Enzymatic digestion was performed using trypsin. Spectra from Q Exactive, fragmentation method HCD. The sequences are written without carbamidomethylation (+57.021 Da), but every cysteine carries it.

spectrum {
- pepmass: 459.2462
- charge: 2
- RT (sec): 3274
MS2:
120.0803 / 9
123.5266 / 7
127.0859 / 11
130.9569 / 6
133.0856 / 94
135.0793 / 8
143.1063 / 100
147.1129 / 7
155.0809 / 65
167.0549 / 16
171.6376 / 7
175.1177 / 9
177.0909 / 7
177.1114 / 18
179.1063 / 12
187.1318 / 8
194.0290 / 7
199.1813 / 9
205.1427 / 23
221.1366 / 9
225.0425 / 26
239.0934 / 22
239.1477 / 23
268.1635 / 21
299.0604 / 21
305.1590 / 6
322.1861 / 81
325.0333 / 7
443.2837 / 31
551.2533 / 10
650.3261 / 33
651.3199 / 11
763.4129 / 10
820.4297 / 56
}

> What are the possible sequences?
1) PGIVNDFR (prob. 99%)

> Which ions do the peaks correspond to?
{"imm F": 120.0803, "a2": 127.0859, "b2": 155.0809, "y1": 175.1177, "b3": 268.1635, "y2-NH3": 305.1590, "y2": 322.1861, "y4": 551.2533, "y5": 650.3261, "y6": 763.4129, "y7": 820.4297}

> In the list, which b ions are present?
b2 and b3.

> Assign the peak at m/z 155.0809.
The ion observed at m/z 155.0809 is b2. It represents the first 2 residues (PG), charge 1+.

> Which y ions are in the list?
y1, y2, y4, y5, y6 and y7.